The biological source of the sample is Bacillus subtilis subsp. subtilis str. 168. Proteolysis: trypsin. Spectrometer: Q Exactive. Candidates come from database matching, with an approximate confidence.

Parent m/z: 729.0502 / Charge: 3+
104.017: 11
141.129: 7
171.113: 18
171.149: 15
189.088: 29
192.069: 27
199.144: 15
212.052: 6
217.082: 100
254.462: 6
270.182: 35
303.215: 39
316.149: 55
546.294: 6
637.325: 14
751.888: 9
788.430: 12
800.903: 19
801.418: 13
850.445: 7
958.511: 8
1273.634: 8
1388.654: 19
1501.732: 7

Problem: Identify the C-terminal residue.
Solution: Arginine, symbol R.

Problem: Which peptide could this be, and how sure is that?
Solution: SEVVAVVLDGEEGIIEQDKR
Reliability: 0.99

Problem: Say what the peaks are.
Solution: 303.22 y2+ | 546.29 y4+ | 788.43 y6+ | 1273.63 y11+ | 637.33 y11++ | 1388.65 y12+ | 1501.73 y13+ | 800.90 y14++ | 850.45 y15++ | 217.08 b2+ | 316.15 b3+ | 189.09 a2+ | 171.11 internal-VA | 171.15 internal-VV-CO | 199.14 internal-VV | 270.18 internal-VVA